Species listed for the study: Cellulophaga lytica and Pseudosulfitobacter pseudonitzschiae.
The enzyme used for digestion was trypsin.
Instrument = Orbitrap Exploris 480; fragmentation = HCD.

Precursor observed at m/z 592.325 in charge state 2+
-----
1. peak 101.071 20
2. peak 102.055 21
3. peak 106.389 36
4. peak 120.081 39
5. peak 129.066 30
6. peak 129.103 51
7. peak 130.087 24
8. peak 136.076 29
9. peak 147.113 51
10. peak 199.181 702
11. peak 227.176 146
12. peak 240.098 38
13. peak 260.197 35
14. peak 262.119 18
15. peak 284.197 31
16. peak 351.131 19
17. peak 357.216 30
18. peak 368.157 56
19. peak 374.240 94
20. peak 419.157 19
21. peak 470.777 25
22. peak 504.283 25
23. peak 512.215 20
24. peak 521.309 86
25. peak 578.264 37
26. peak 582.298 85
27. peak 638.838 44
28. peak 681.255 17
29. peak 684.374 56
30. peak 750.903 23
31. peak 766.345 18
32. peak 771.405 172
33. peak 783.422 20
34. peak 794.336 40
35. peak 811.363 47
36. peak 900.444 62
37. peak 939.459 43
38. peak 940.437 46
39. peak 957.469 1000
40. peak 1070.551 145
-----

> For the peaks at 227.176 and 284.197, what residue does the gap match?
The step is 57.021; glycine (G) has residue mass 57.021 and matches it.

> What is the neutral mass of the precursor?
1182.635 Da, calculated as (m/z − 1.00728) × 2.

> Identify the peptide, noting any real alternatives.
IIGESYFNLK (confidence 0.99)

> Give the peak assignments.
957.469: y8 | 199.181: a2 | 771.405: y6 | 227.176: b2 | 1070.551: y9 | 374.240: y3 | 521.309: y4 | 900.444: y7 | 684.374: y5 | 147.113: y1 | 129.103: y1-H2O | 940.437: y8-NH3 | 939.459: y8-H2O | 120.081: immonium F | 260.197: y2 | 284.197: b3 | 357.216: y3-NH3 | 136.076: immonium Y | 504.283: y4-NH3 | 130.087: y1-NH3 | 102.055: immonium E | 512.215: int(SYFN) | 262.119: int(FN)

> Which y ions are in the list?
y1, y2, y3, y4, y5, y6, y7, y8 and y9.